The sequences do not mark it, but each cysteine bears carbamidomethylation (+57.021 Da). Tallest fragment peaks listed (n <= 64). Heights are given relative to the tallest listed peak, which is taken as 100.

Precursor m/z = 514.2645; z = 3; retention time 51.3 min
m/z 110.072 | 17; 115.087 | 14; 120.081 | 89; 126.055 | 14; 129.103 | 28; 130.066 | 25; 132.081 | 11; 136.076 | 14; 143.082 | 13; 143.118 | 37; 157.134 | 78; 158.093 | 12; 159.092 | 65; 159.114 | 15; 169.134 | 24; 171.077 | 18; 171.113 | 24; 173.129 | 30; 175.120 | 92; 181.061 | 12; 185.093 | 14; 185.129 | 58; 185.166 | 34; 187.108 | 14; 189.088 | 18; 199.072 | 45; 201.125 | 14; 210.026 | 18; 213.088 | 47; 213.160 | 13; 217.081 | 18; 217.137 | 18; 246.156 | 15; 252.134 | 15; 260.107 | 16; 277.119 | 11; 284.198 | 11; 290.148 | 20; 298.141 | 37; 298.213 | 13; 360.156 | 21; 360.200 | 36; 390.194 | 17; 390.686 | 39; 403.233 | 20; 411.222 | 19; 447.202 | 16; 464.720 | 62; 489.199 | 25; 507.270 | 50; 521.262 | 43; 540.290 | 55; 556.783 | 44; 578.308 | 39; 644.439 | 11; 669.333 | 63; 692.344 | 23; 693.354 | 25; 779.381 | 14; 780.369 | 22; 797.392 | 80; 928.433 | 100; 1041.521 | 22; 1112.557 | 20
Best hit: ESVIALMQEHLDR
How sure: 99%
Runners-up: none
Modified residues: none; Theoretical neutral mass: 1539.7715 Da; Explained intensity: 58%; Cleavages seen: 10 of 12; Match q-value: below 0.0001; Protein: Mediator of RNA polymerase II transcription subunit 7 (FUG_LOCUS541806, A0A2H3HDF7); Organism: Gibberella zeae
Matched peaks: y7 (928.433); y1 (175.120); y6 (797.392); int(IA-CO) (157.134); y5 (669.333); y7 2+ (464.720); int(IA) (185.129); y4 (540.290); b2-H2O (199.072); y9 2+ (556.783); y8 2+ (521.262); y6-NH3 2+ (390.686); b3-H2O (298.141); int(VI-CO) (185.166); y8 (1041.521); y6-NH3 (780.369); y3 (403.233); y2 (290.148); y9 (1112.557); b4-H2O (411.222); b2 (217.081); a2 (189.088); H immonium (110.072); y6-H2O 2+ (390.194); int(MQ) (260.107); int(SV-CO) (159.114); y6-H2O (779.381); int(SV) (187.108); int(IAL) (298.213); int(VI) (213.160); y1-NH3 (158.093); int(VIA) (284.198)

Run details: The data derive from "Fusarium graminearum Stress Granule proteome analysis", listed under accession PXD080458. Sample source (organism): Fusarium graminearum. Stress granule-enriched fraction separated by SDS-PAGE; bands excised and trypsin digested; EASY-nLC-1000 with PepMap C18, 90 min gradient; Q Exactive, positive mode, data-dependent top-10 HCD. The sample: extract: stress granule-enriched fraction. Protein digestion was performed with trypsin. The experiment used Q Exactive as its mass spectrometer.